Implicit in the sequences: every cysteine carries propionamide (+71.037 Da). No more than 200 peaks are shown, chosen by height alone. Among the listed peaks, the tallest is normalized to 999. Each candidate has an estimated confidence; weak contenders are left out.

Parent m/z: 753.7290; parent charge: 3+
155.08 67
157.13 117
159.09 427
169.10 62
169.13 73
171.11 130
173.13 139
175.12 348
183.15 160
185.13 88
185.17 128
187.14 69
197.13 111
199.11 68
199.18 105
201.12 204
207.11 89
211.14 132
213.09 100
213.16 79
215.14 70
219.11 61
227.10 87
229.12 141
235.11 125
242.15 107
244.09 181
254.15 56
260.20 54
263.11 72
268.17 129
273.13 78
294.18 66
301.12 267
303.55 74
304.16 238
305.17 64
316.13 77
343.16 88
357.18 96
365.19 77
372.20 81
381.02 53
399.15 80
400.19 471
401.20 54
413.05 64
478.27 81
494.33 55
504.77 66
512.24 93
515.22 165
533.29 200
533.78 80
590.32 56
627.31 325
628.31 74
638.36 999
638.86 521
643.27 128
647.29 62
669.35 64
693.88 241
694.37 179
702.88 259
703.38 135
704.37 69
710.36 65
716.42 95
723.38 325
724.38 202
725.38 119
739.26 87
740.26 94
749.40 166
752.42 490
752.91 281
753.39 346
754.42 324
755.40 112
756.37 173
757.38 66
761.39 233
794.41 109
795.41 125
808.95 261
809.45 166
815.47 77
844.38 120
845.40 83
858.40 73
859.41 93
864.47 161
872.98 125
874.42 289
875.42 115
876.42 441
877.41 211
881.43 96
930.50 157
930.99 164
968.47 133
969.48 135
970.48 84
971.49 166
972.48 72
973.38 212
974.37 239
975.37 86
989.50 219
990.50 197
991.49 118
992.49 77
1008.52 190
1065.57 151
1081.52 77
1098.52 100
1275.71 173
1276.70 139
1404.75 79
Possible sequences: none found

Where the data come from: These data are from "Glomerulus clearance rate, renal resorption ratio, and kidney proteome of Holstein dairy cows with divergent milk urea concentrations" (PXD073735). Sample species: Bos taurus. Digestion enzyme: trypsin. Tandem mass spectra were obtained on Q Exactive HF.